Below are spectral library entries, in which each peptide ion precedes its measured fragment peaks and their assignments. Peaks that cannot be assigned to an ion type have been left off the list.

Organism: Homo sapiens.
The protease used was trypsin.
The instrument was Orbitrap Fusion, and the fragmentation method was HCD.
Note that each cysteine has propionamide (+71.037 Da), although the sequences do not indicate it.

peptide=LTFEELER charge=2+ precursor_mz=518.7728
-----
• 923.450 → 13 (y7)
• 905.445 → 2 (y7-H2O)
• 822.402 → 43 (y6)
• 675.332 → 25 (y5)
• 657.321 → 4 (y5-H2O)
• 546.290 → 21 (y4)
• 528.279 → 2 (y4-H2O)
• 417.248 → 10 (y3)
• 406.162 → 4 (int. FEE)
• 400.222 → 2 (y3-NH3)
• 344.199 → 3 (b3-H2O)
• 304.163 → 3 (y2)
• 287.136 → 3 (y2-NH3)
• 277.118 → 8 (int. FE)
• 249.124 → 14 (int. TF)
• 243.134 → 2 (int. EL)
• 231.114 → 3 (int. TF-H2O)
• 221.129 → 14 (int. TF-CO)
• 215.140 → 18 (b2)
• 197.130 → 9 (b2-H2O)
• 187.145 → 43 (a2)
• 175.120 → 19 (y1)
• 158.094 → 2 (y1-NH3)
• 120.081 → 52 (immonium F)
• 112.088 → 2 (immonium R-NH3)
• 102.056 → 3 (immonium E)
• 86.097 → 100 (immonium L/I)
• 84.045 → 2 (immonium E-H2O)
• 74.061 → 6 (immonium T)
-----
Chance of being right: 99%

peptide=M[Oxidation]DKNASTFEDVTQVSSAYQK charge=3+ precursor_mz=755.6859
-----
• 1254.536 → 9 (b11)
• 1155.471 → 38 (b10)
• 1040.452 → 9 (b9)
• 1011.514 → 65 (y9)
• 910.463 → 26 (y8)
• 893.431 → 27 (y8-NH3)
• 782.406 → 65 (y7)
• 764.327 → 25 (b7)
• 746.320 → 24 (b7-H2O)
• 683.337 → 100 (y6)
• 663.277 → 15 (b6)
• 596.307 → 36 (y5)
• 576.249 → 25 (b5)
• 509.271 → 21 (y4)
• 438.238 → 41 (y3)
• 409.173 → 25 (int. SSAY)
• 392.146 → 30 (int. FED)
• 391.164 → 10 (b3)
• 329.183 → 11 (int. VTQ)
• 292.130 → 19 (int. YQ)
• 277.119 → 18 (int. FE)
• 275.172 → 25 (y2)
• 258.146 → 42 (y2-NH3)
• 257.161 → 25 (y2-H2O)
• 249.124 → 16 (int. TF)
• 246.109 → 10 (int. SSA)
• 245.078 → 14 (int. ED)
• 230.114 → 42 (int. TQ)
• 228.099 → 11 (int. SSA-H2O)
• 227.067 → 12 (int. ED-H2O)
• 221.129 → 18 (int. TF-CO)
• 201.123 → 8 (int. VT)
• 187.108 → 18 (int. VS)
• 183.113 → 9 (int. VT-H2O)
-----
Chance of being right: 99%

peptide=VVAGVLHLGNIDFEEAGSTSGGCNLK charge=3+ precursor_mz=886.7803
-----
• 1465.798 → 14 (b14 isotope)
• 1464.788 → 13 (b14)
• 1335.752 → 18 (b13)
• 1194.542 → 20 (y12)
• 1188.676 → 49 (b12)
• 1073.648 → 24 (b11)
• 1065.502 → 40 (y11)
• 994.465 → 100 (y10)
• 976.445 → 10 (y10-H2O)
• 937.444 → 33 (y9)
• 850.410 → 45 (y8)
• 789.507 → 17 (b8)
• 749.363 → 64 (y7)
• 676.414 → 16 (b7)
• 662.331 → 56 (y6)
• 605.308 → 18 (y5)
• 548.290 → 12 (y4)
• 406.164 → 13 (int. FEE)
• 392.147 → 10 (int. DFE)
• 374.241 → 16 (y3)
• 327.205 → 14 (b4)
• 277.119 → 21 (int. FE)
• 263.103 → 11 (int. DF)
• 259.093 → 16 (int. EE)
• 235.108 → 13 (int. DF-CO)
• 228.136 → 9 (int. NI)
• 199.145 → 45 (b2)
-----
Chance of being right: 99%